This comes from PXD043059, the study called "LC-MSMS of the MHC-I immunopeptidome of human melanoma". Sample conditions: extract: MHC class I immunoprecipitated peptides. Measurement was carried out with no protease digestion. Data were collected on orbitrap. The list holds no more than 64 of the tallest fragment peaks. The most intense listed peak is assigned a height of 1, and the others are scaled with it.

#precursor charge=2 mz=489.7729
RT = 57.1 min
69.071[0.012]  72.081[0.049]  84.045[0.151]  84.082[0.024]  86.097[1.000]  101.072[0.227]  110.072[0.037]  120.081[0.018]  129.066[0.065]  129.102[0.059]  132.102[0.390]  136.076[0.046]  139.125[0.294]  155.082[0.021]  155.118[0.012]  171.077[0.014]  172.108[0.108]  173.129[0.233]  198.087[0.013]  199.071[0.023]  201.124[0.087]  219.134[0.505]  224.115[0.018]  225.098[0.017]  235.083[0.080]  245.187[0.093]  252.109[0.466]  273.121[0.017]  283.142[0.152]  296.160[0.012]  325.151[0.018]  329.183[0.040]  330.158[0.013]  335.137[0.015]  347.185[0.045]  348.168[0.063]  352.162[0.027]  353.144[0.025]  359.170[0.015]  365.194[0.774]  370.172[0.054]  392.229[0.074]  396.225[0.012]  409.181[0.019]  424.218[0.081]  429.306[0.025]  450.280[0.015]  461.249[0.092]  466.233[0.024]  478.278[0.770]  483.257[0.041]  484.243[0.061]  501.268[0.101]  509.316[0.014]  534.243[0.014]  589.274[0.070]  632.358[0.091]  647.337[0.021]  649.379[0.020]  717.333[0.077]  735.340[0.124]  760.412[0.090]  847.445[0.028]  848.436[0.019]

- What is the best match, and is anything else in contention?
  1. NHILPGQSI - 99%

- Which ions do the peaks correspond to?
  y1: 132.102
y2: 219.134
y5: 501.268
b2: 252.109
b3: 365.194
b4: 478.278
b6: 632.358
b7: 760.412
b8: 847.445
y2-H2O: 201.124
y3-H2O: 329.183
y5-H2O: 483.257
y5-NH3: 484.243
b2-NH3: 235.083
b3-H2O: 347.185
b3-NH3: 348.168
b4-NH3: 461.249
a2: 224.115
a4: 450.280
int(PG): 155.082
int(GQS): 273.121
int(PGQ): 283.142
int(PGQS): 370.172
int(LPGQ): 396.225
Imm-Q-NH3: 84.045
Imm-L/I: 86.097
Imm-Q: 101.072
Imm-H: 110.072

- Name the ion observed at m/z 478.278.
  Identity of m/z 478.278: b4 - the first 4 residues (NHIL), charge 1+.

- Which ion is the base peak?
  The peak at m/z 86.097 comes from Imm-L/I, that is, the immonium ion of leucine or isoleucine.

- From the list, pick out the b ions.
  b2, b3, b4, b6, b7 and b8.

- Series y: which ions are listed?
  y1, y2 and y5.